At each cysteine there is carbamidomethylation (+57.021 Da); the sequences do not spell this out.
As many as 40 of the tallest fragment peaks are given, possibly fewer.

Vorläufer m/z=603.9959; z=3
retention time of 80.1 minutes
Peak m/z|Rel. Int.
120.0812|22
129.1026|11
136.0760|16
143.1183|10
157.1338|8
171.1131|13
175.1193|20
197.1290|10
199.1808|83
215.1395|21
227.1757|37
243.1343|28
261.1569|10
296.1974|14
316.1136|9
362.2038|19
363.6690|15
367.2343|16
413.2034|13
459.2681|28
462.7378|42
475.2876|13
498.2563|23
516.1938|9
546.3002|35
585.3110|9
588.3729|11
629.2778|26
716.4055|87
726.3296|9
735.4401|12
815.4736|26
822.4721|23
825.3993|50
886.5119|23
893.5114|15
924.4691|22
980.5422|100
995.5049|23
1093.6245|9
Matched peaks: 175.1193 [y1], 459.2681 [y5], 546.3002 [y6], 716.4055 [y8], 815.4736 [y9], 886.5119 [y10], 243.1343 [b2], 629.2778 [b6], 726.3296 [b7], 825.3993 [b8], 924.4691 [b9], 995.5049 [b10], 585.3110 [y7-H2O], 215.1395 [a2], 143.1183 [int(VA-CO)], 171.1131 [int(VA)], 197.1290 [int(PV)], 296.1974 [int(PVV)], 316.1136 [int(EAD)], 367.2343 [int(APVV)]
Rank 1: IEADEAPVVAVLGSGGGLR (0.99)
Elemental formula: C78H132N22O27
Protein match: Cytosolic phospholipase A2 gamma (PLA2G4C, Q9UP65)
Taxon: Homo sapiens
Precursor neutral mass: 1808.966 Da
Residues the ladder does not order: I1-E2, A3-A6, L12-G13, G15-L18

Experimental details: Sample from Homo sapiens. Conditions of this sample: material: kidney tissue; method: LC-MS/MS, Q Exactive HF. Protein digestion was performed with trypsin. Fragmentation | HCD.